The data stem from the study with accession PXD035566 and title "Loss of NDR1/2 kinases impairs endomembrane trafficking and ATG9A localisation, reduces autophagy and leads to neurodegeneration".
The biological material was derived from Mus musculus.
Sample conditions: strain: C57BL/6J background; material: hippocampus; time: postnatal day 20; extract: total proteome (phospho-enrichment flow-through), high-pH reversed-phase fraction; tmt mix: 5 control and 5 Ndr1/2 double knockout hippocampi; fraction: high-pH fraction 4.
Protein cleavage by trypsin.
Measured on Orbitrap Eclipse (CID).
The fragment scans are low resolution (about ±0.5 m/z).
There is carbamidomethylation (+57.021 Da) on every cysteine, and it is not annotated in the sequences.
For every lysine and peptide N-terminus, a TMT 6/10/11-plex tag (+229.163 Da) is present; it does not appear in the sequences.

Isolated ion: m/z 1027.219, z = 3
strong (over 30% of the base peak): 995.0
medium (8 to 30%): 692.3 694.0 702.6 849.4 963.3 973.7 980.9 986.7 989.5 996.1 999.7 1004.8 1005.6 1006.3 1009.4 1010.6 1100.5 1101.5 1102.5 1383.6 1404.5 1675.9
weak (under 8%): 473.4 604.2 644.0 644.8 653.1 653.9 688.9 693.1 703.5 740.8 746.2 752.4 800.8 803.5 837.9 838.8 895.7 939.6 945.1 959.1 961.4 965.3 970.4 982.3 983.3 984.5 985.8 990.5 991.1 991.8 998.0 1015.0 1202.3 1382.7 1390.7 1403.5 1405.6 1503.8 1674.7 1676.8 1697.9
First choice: AKEPDTGPEPPPPLSVYQNGTATVR, probability 0.90
Mods: only the fixed ones
Calculated mass: 3078.6392 Da
Intensity explained: 20%
Backbone bonds with an ion: 7 of 24
Protein match: Caskin-1 (Caskin1, Q6P9K8)
Precursor neutral mass: 3078.635 Da
Fragment ions: {"y(6)": 604.2, "y(9)": 1009.4, "y(16) 2+": 849.4, "b(6)": 1100.5, "b(9)": 1383.6, "b(9) 2+": 692.3, "b(10) 2+": 740.8, "b(12)": 1674.7, "b(12) 2+": 837.9, "b(15) 2+": 986.7}